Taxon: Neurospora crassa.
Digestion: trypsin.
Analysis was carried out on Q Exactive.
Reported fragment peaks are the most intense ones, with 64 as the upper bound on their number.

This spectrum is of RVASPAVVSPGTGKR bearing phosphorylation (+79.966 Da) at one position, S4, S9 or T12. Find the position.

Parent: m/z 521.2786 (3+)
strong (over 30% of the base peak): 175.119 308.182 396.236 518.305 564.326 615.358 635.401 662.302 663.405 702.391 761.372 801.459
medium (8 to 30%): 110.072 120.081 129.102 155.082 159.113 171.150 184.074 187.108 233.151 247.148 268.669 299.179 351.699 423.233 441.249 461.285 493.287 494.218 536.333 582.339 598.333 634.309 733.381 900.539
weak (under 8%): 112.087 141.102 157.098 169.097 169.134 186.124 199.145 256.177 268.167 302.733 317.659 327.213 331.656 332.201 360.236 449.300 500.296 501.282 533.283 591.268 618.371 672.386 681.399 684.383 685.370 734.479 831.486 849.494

The site of modification is S4; the peptide is RVAS(ph)PAVVSPGTGKR. Evidence: b6 at 662.302, y7 at 702.391 and y8 at 801.459. Fits S4. Does not fit S9. S4 accounts for y6²⁺ at 308.182, y6 at 615.358 and y7 at 702.391, which T12 cannot do.

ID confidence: 99%
What each peak is:
615.358,y6
396.236,b4-H3PO4
308.182,y6²⁺
702.391,y7
662.302,b6
564.326,b6-H3PO4
801.459,y8
175.119,y1
518.305,y5
761.372,b7
493.287,b5-H3PO4
247.148,b5-H3PO4²⁺
351.699,y7²⁺
634.309,a6
733.381,a7
187.108,int VS
299.179,y6-H2O²⁺
461.285,y4
159.113,int VS-CO
120.081,b2-NH3²⁺
155.082,int PG
441.249,int PGTGK
171.150,int VV-CO
494.218,b4
598.333,y6-NH3
112.087,immonium R-NH3
169.097,int PA
256.177,b2
360.236,y3
685.370,y7-NH3
591.268,b5
327.213,b3
199.145,int VV
186.124,int GK
141.102,int PA-CO
684.383,y7-H2O
500.296,y5-H2O
849.494,b9-H3PO4
331.656,b6²⁺
332.201,b7-H3PO4²⁺
501.282,y5-NH3
268.167,int PAV